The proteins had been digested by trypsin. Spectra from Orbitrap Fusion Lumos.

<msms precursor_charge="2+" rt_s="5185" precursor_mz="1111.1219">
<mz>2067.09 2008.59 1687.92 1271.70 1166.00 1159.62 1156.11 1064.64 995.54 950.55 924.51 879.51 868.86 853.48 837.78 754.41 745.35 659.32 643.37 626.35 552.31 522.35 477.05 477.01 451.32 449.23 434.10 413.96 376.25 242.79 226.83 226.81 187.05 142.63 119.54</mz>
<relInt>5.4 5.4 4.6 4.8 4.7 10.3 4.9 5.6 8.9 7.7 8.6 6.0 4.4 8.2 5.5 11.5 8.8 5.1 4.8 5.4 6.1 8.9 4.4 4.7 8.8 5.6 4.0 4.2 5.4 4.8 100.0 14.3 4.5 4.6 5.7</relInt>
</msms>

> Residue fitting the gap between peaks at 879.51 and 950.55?
The interval measures 71.04 and matches alanine (A), residue mass 71.04.

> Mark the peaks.
y1 451.32, y2 522.35, y5 879.51, y6 950.55, b1 376.25, b3 626.35, b4 754.41, b5 853.48, b6 924.51, b7 995.54, b9 1271.70

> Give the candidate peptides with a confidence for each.
(tmtpro)-ASYQVAAYLADEIAK(tmtpro)
Conf.: confident

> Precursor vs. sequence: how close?
m/z (calc) = 1111.1216; error = +0.2 ppm.

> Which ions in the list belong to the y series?
y1, y2, y5 and y6.

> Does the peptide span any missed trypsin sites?
No missed sites.